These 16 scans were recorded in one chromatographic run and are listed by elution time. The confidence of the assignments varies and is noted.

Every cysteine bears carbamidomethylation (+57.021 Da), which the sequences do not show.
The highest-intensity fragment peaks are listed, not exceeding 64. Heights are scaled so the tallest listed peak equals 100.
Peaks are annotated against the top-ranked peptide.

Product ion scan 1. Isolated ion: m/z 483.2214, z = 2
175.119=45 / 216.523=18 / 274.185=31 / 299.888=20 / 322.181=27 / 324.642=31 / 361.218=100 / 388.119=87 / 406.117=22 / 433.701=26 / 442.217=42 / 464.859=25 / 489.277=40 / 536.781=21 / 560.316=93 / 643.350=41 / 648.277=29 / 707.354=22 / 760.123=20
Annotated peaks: y1 +R = 175.12, y2 +V = 274.19, y3 +S = 361.22, y4 +Q = 489.28, y5 +A = 560.32, y6 +M[Oxidation] = 707.35, y6-CH4SO = 643.35, b3-H2O = 388.12
Sequence: EEM[Oxidation]AQSVR (confidence 99%)

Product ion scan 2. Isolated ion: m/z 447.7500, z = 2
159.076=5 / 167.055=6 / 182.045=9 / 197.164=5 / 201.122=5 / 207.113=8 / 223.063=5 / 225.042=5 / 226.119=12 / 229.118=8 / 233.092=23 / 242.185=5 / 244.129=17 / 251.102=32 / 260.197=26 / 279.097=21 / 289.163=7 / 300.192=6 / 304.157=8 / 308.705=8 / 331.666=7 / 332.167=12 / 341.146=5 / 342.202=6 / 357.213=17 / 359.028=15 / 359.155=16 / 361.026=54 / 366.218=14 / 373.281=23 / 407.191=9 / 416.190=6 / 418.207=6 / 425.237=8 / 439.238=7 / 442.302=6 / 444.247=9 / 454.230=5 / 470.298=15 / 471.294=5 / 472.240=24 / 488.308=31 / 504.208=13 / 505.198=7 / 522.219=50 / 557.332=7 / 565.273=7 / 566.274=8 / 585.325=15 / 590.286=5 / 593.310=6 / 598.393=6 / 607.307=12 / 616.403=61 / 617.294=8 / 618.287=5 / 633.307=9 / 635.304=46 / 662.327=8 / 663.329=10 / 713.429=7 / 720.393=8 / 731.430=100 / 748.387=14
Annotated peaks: y2 +LK = 260.20, y3 +I = 373.28, y4 +D = 488.31, y5 +K = 616.40, y5 2+ = 308.71, y6 +D = 731.43, y6 2+ = 366.22, b2 +YD = 279.10, b3 +K = 407.19, b4 +D = 522.22, b5 +I = 635.30, b6 +L = 748.39, y2-H2O = 242.19, y4-H2O = 470.30, y5-H2O = 598.39, y5-NH3 2+ = 300.19, y6-H2O 2+ = 357.21, b4-H2O = 504.21, b4-NH3 = 505.20, b5-H2O = 617.29, a2 = 251.10, a5 = 607.31, a6 = 720.39, parent-NH3 2+ = 439.24, int. DI-CO = 201.12, int. DI = 229.12, int. DK = 244.13, int. DIL = 342.20, int. DKD = 359.16, int. DKDI = 472.24
Sequence: YDKDILK (confidence 99%)

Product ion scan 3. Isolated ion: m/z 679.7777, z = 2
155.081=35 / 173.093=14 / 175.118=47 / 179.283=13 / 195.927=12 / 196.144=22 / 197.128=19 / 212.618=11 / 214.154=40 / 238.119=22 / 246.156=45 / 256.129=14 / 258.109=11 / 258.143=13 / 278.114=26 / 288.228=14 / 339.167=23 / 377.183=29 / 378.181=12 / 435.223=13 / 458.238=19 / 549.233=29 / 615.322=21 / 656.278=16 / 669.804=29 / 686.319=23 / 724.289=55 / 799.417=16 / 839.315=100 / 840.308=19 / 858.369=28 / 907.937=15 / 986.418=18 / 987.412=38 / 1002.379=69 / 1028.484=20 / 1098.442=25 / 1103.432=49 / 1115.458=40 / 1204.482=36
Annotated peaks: y1 +R = 175.12, y6 = 724.29, y7 +N[Deamidated] = 839.32, y8 +Y = 1002.38, y9 +T = 1103.43, y10 +T = 1204.48, b2 +GP = 155.08, b3 +T = 256.13, b3-H2O = 238.12, b4-H2O = 339.17
Sequence: GPTTYN[Deamidated]SCGNMR (confidence 99%)

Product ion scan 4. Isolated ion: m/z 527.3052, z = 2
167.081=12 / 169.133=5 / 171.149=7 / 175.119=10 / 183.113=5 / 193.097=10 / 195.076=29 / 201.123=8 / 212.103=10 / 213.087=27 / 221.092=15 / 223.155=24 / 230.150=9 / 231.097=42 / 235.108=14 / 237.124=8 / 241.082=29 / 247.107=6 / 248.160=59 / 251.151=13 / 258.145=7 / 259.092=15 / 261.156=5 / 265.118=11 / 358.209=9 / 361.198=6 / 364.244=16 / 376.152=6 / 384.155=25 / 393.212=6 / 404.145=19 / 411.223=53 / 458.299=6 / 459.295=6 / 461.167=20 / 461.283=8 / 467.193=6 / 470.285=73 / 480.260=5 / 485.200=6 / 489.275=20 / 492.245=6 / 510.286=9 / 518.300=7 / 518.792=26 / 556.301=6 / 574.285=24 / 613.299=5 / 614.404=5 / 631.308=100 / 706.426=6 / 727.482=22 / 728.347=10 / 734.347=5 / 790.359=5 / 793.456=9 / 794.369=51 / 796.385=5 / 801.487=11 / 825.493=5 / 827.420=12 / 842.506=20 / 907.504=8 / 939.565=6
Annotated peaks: y4 = 458.30, y5 +R = 614.40, y6 +L = 727.48, y6 2+ = 364.24, y7 +D = 842.51, y8 +P = 939.57, y8 2+ = 470.29, b2 +NP = 212.10, b8 = 907.50, y7-NH3 = 825.49, y8-H2O 2+ = 461.28, b2-NH3 = 195.08, parent-H2O 2+ = 518.30, parent-NH3 2+ = 518.79
Sequence: NPDLRPTLK (confidence 98%)

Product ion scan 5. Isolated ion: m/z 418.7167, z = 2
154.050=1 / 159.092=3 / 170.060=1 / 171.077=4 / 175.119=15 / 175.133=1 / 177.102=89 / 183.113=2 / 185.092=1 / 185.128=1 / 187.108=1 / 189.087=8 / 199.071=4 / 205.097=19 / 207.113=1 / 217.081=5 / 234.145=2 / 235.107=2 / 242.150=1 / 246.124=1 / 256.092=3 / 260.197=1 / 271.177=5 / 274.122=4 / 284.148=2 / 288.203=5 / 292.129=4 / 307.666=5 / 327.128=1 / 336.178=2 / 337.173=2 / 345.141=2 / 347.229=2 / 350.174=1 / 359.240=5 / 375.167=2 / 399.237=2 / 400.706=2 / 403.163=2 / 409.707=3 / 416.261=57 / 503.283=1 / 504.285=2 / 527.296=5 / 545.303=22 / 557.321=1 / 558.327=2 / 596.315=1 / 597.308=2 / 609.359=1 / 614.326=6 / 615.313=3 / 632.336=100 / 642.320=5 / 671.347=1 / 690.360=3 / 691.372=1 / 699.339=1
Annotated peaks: y1 +R = 175.12, y2 +L = 288.20, y3 +A = 359.24, y4 +G = 416.26, y5 +E = 545.30, y6 +S = 632.34, b2 +GF = 205.10, b3 +S = 292.13, y2-NH3 = 271.18, y4-NH3 = 399.24, y5-H2O = 527.30, y6-H2O = 614.33, y6-NH3 = 615.31, y6-H2O 2+ = 307.67, b3-H2O = 274.12, b4-H2O = 403.16, a2 = 177.10, parent-H2O 2+ = 409.71, int. AL = 185.13, int. SE-CO = 189.09, int. SE-H2O = 199.07, int. FS-CO = 207.11, int. SE = 217.08, int. FS = 235.11, int. GAL = 242.15, int. SEGA = 345.14
Sequence: GFSEGALR (confidence 99%)

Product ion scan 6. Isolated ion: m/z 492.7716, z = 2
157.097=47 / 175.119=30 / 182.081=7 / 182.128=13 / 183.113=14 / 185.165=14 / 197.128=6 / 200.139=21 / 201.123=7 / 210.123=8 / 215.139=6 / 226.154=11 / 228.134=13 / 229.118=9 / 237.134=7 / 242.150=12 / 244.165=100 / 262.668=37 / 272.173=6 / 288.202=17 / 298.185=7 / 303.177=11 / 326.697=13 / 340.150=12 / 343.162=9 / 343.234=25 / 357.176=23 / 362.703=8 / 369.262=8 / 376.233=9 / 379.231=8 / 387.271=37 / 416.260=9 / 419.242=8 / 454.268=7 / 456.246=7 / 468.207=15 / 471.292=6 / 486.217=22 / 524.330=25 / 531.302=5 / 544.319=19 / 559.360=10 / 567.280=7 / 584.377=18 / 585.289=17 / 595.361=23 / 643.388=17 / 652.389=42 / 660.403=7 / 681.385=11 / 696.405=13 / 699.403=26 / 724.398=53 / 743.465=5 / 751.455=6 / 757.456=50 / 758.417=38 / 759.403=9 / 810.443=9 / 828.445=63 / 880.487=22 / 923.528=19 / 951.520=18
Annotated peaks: y2 +PK = 244.17, y3 +V = 343.23, y4 +Q = 471.29, y5 +L = 584.38, y6 +D = 699.40, y7 +E = 828.45, b2 +GV = 157.10, y2-H2O = 226.15, y4-NH3 = 454.27, y7-H2O = 810.44, int. DLQ = 357.18, int. DLQV = 456.25, int. EDLQ = 486.22
Sequence: GVEDLQVPK (confidence 99%)

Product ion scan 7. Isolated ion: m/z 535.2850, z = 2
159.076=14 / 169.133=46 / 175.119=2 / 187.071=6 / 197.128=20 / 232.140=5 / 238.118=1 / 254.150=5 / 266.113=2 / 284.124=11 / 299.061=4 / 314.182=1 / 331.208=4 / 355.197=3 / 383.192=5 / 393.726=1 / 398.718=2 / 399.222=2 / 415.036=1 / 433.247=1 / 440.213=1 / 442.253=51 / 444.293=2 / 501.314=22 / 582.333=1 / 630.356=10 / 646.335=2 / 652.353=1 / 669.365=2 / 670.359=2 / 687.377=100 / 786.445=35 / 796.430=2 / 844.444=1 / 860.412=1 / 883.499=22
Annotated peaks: y1 +R = 175.12, y2 +G = 232.14, y3 +V = 331.21, y4 +L = 444.29, y5 +G = 501.31, y6 +E = 630.36, y7 +G = 687.38, y8 +V = 786.45, y8 2+ = 393.73, y9 +P = 883.50, y9 2+ = 442.25, b2 +DA = 187.07, b3 +P = 284.12, b4 +V = 383.19, b5 +G = 440.21, y3-NH3 = 314.18, y7-H2O = 669.37, y9-H2O 2+ = 433.25, b3-H2O = 266.11, a2 = 159.08, a4 = 355.20, int. PV-CO = 169.13, int. PV = 197.13, int. PVG = 254.15, int. EGLV = 399.22
Sequence: DAPVGEGLVGR (confidence 99%)

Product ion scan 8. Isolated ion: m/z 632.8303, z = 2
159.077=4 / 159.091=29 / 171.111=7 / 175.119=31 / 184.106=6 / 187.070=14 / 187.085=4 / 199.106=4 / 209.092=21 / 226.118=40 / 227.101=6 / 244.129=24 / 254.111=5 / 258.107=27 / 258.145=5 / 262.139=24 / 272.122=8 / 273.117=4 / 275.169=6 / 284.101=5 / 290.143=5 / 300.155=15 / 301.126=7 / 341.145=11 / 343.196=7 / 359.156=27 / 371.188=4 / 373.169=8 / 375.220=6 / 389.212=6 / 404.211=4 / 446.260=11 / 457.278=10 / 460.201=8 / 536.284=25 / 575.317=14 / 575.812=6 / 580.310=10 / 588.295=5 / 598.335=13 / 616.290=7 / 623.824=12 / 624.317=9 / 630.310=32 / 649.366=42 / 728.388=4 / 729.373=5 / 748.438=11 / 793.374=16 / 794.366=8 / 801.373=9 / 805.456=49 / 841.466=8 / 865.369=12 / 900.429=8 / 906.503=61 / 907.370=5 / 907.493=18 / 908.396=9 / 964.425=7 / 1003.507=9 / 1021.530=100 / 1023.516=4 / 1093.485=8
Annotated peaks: y1 +R = 175.12, y2 +D = 290.14, y3 +V = 389.21, y4 +F = 536.28, y5 +I = 649.37, y6 +V = 748.44, y7 +G = 805.46, y8 +T = 906.50, y9 +D = 1021.53, y10 2+ +K = 575.32, b2 +DK = 244.13, b3 +D = 359.16, b4 +T = 460.20, b6 +GV = 616.29, b7 +I = 729.37, y2-NH3 = 273.12, y9-H2O = 1003.51, b2-H2O = 226.12, b2-NH3 = 227.10, b3-H2O = 341.15, a6 = 588.30, parent-H2O 2+ = 623.82, parent-NH3 2+ = 624.32, int. TG = 159.08, int. TGV = 258.15, int. DTGV = 373.17
Sequence: DKDTGVIFVDR (confidence 99%)

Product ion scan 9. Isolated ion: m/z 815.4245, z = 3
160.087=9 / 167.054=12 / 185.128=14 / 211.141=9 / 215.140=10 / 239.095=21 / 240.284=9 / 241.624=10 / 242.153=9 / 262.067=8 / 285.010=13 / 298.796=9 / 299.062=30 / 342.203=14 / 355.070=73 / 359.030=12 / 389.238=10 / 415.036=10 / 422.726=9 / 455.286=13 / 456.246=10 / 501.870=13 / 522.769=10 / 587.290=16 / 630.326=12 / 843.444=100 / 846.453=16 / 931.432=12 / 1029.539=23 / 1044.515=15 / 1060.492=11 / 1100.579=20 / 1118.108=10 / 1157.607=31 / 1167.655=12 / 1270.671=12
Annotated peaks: y3 +ELK = 389.24, y7 = 843.44, y9 +SV = 1029.54, y10 +A = 1100.58, y11 +G = 1157.61, y12 +I = 1270.67, b8 = 931.43, b9 +I = 1044.52, b9 2+ = 522.77, b10 2+ +E = 587.29
Sequence: KEETKEEGIEIGASVPVEEELK via the M+1 peak (confidence 90%)

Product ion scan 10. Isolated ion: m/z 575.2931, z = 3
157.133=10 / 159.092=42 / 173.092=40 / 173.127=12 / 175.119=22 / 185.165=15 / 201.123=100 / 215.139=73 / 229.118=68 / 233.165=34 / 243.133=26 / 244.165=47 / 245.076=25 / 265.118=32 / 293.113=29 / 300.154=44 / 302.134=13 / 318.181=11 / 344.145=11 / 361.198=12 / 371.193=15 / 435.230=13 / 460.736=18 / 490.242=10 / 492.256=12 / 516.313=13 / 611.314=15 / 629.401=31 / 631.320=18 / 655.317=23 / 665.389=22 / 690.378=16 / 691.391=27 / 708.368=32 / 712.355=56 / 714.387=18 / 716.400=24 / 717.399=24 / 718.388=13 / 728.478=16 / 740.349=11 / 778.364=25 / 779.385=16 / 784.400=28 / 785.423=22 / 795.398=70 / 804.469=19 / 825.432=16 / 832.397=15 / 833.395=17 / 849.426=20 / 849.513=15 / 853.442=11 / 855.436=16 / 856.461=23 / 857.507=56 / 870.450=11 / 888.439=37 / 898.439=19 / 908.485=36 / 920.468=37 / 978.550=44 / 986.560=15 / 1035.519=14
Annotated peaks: y7 = 825.43, b5 = 611.31, b6 +T = 712.36, b7 +W = 898.44, a7 = 870.45, W immonium = 159.09
Sequence: RELPDTWISVDTYK via the M+1 peak (confidence 25%)

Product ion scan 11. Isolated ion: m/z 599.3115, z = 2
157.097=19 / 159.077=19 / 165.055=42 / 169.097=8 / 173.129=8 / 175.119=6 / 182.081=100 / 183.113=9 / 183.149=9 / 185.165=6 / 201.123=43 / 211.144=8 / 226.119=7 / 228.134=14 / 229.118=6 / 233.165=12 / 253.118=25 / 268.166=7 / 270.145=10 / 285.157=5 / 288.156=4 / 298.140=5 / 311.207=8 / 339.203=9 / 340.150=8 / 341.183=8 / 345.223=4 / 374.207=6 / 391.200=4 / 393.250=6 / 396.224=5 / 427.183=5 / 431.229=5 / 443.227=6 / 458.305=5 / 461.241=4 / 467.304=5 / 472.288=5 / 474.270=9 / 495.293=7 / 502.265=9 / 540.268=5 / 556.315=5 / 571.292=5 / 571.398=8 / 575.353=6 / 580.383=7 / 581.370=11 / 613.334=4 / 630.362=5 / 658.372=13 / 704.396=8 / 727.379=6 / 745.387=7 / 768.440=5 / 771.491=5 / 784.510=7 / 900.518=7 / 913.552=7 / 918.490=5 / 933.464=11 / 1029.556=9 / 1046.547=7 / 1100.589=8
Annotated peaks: y1 +Y = 182.08, y2 +A = 253.12, y3 +S = 340.15, y5 +SI = 540.27, b2 +GV = 157.10, b3 +A = 228.13, b4 +G = 285.16, b6 +PL = 495.29, b8 +YS = 745.39, b8-H2O = 727.38, int. AGP = 226.12, int. GPL = 268.17, int. SIS-H2O = 270.15, int. SIS = 288.16, int. AGPL = 339.20, int. PLY = 374.21, int. GPLY = 431.23, int. PLYS = 461.24
Sequence: GVAGPLYSISAY (confidence 99%)

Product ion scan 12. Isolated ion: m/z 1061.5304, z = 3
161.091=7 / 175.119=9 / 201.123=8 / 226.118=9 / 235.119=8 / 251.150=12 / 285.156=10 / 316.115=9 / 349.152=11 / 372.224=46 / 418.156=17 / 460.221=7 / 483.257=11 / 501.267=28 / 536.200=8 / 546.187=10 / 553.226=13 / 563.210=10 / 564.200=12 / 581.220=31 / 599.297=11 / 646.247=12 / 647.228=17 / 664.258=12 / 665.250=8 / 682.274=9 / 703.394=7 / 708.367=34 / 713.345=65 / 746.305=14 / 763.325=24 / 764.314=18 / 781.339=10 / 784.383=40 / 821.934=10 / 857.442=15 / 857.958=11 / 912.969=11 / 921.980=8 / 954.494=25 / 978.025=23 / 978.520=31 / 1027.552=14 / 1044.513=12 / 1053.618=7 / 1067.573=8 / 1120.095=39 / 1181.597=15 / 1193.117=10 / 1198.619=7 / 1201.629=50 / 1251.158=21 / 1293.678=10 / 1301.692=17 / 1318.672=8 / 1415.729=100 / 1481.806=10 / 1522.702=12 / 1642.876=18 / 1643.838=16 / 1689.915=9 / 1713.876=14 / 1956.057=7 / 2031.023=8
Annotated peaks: y3 +PQK = 372.22, y4 +E = 501.27, y6 +PD = 713.35, y7 +A = 784.38, y9 +GI = 954.49, y10 +L = 1067.57, y11 +N = 1181.60, y12 +H = 1318.67, y13 +P = 1415.73, y13 2+ = 708.37, y16 +GGI = 1642.88, y16 2+ = 821.93, y17 +A = 1713.88, y17 2+ = 857.44, y19 2+ +LQ = 978.03, y20 2+ +V = 1027.55, y22 2+ +GQ = 1120.10, y23 2+ +Y = 1201.63, y24 2+ +V = 1251.16, y25 2+ +T = 1301.69, b4 = 418.16, b5 +Y = 581.22, b6 +T = 682.27, b7 +V = 781.34, y4-H2O = 483.26, y18-NH3 2+ = 912.97, y23-NH3 2+ = 1193.12, b5-H2O = 563.21, b5-NH3 = 564.20, b6-H2O = 664.26, b6-NH3 = 665.25, b7-H2O = 763.33, b7-NH3 = 764.31, b14-H2O = 1522.70, a2 = 161.09, a5 = 553.23, int. TV = 201.12, int. PQ = 226.12, int. PH = 235.12, int. GQV = 285.16, int. YGQ = 349.15, y19 2+ 13C = 978.52
Sequence: TSN[Deamidated]NYTVYGQVLQAGGIPHNLGIAPDEPQK (confidence 60%) / TSNN[Deamidated]YTVYGQVLQAGGIPHNLGIAPDEPQK (confidence 40%)

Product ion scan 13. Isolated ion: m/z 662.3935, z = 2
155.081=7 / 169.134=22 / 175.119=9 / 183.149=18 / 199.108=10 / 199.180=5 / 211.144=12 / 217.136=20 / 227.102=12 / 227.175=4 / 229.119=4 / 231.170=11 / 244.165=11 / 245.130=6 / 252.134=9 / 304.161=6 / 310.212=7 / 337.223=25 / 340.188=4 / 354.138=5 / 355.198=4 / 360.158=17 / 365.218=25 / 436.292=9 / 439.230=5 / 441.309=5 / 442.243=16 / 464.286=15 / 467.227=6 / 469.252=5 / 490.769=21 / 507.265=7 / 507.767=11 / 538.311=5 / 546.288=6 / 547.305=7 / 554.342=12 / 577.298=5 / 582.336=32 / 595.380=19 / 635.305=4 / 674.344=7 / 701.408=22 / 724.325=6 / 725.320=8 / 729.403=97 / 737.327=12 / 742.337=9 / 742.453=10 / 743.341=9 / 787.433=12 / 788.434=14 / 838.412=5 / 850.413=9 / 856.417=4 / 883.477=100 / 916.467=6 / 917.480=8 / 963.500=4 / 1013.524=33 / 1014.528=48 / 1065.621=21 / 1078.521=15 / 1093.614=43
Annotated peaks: y2 +VL = 231.17, y4 +PL = 441.31, y6 +PG = 595.38, y7 +F = 742.45, b4 = 469.25, b5 +I = 582.34, b6 +F = 729.40, b8 +PG = 883.48, b8 2+ = 442.24, b9 2+ +P = 490.77, b10 +L = 1093.61, b10 2+ = 547.31, b9-NH3 = 963.50, b10-H2O 2+ = 538.31, a5 = 554.34, a6 = 701.41, a10 = 1065.62, int. PGP = 252.13, int. PLV = 310.21, int. PGPL = 365.22, int. PGPLV = 464.29
Sequence: RNPTIFPGPLVL (confidence 99%)

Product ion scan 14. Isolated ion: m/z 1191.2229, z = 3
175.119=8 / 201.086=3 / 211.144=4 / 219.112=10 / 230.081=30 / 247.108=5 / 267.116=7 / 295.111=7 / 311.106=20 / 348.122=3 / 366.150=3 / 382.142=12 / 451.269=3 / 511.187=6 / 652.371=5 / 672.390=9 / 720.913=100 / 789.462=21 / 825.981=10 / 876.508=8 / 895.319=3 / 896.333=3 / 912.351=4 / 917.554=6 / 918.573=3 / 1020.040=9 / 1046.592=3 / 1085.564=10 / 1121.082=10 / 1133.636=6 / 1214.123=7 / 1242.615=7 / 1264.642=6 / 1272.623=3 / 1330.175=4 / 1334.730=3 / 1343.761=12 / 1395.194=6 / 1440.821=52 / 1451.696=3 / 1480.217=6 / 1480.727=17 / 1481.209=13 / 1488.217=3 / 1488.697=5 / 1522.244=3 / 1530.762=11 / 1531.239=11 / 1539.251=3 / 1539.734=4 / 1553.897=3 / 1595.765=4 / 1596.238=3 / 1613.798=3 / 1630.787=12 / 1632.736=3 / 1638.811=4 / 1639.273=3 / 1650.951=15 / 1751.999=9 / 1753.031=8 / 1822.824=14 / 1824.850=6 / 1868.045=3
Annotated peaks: y1 +R = 175.12, y3 +LY = 451.27, y6 +PQL = 789.46, y7 +K = 917.55, y8 +E = 1046.59, y9 +S = 1133.64, y11 +PL = 1343.76, y11 2+ = 672.39, y12 +P = 1440.82, y12 2+ = 720.91, y13 +L = 1553.90, y14 +P = 1650.95, y14 2+ = 825.98, y15 +T = 1752.00, y15 2+ = 876.51, y18 2+ +GDD = 1020.04, y19 2+ +M = 1085.56, y20 2+ +A = 1121.08, y21 2+ +W = 1214.12, y22 2+ +T = 1264.64, y23 2+ +M = 1330.18, y25 2+ +NE = 1451.70, y26 2+ +G = 1480.22, y27 2+ +T = 1530.76, y29 2+ +AE = 1630.79, b2 +YM[Oxidation] = 311.11, b3 +A = 382.14, b4 +E = 511.19, b8 = 912.35, y27-NH3 2+ = 1522.24, b2-CH4SO = 247.11, b8-NH3 = 895.32, int. AE = 201.09, int. PL = 211.14, int. M[Oxidation]AE = 348.12, y26 2+ 13C = 1480.73
Sequence: YM[Oxidation]AETGNEMTWAMGDDTPLPPLSEKPQLLYR via the M+1 peak (confidence 98%)

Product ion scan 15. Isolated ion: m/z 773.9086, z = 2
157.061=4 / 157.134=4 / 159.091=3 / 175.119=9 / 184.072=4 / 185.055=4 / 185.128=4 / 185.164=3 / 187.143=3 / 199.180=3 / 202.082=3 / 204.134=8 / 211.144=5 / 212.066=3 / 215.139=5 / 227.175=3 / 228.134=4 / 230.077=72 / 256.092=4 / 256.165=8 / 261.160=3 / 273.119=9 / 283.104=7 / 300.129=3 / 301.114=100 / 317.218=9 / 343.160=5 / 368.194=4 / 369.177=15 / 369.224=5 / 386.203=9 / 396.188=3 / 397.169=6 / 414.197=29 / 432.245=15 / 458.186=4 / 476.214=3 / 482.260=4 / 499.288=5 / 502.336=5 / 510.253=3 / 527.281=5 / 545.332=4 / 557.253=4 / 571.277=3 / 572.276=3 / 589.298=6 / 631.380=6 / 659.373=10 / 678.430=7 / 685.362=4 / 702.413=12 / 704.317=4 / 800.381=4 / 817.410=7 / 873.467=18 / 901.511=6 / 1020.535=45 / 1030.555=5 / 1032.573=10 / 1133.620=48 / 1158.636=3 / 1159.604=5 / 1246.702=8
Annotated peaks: y2 +GK = 204.13, y3 +L = 317.22, y4 +D = 432.25, y5 +I = 545.33, y6 +N = 659.37, y8 +VD = 873.47, y9 +F = 1020.54, y10 +I = 1133.62, y11 +I = 1246.70, b2 +NN[Deamidated] = 230.08, b3 +A = 301.11, b4 +I = 414.20, b5 +I = 527.28, b2-H2O = 212.07, b3-H2O = 283.10, b4-H2O = 396.19, b4-NH3 = 397.17, b5-NH3 = 510.25, a2 = 202.08, a3 = 273.12, a4 = 386.20, a5 = 499.29, int. AI-CO = 157.13, int. AI = 185.13, int. II-CO = 199.18, int. II = 227.18, int. NI = 228.13, int. IF = 261.16, int. DNI = 343.16, int. DNID = 458.19, int. FVDN = 476.21
Sequence: NN[Deamidated]AIIFVDNIDLGK (confidence 90%) / N[Deamidated]NAIIFVDNIDLGK (confidence 10%)

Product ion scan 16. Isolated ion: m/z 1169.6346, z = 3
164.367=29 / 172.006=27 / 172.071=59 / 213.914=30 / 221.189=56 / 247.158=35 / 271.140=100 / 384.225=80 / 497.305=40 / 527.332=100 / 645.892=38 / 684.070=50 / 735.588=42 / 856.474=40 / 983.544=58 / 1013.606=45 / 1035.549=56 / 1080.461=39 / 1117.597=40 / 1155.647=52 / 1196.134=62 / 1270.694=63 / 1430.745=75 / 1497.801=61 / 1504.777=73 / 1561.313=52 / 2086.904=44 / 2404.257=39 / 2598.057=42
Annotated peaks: y5 = 527.33, y9 = 1013.61, y11 +AA = 1155.65, y12 +D = 1270.69, y15 +GAV = 1497.80, y29 2+ = 1430.75, b2 +GN = 172.07, b3 +V = 271.14, b4 +I = 384.23, b5 +L = 497.31, b23 2+ = 1117.60
Sequence: GNVILFIDEIHTVVGAGAAEGAVDAANIMKPALAR via the M+3 peak (confidence 90%)

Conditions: This sample is of Aquifex aeolicus origin. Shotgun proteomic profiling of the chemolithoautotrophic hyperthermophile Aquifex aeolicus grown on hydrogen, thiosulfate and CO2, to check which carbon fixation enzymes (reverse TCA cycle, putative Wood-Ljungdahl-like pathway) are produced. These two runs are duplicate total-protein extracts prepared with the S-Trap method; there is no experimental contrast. Conditions of this sample: strain: VF5; material: cells; medium: SME mineral medium with thiosulfate under H2/CO2; time: late exponential phase; extract: total protein extract (5% SDS), S-Trap digestion. Protease used: trypsin. The mass spectrometer used was Q Exactive, with HCD as the fragmentation method.